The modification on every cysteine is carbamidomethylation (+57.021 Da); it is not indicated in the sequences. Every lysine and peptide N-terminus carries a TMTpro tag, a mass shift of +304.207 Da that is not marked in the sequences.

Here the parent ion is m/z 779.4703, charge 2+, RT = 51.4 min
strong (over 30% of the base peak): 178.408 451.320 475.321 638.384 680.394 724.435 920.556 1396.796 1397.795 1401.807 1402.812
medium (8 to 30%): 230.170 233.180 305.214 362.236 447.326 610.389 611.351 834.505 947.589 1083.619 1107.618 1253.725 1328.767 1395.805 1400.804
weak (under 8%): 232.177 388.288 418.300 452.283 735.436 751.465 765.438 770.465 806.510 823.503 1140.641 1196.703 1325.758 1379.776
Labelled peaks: nothing assigned
Likeliest peptide: unassigned

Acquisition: Sample species: Homo sapiens. Peptides were produced with trypsin as the protease. MS2 spectra: HCD, acquired on Orbitrap Fusion Lumos.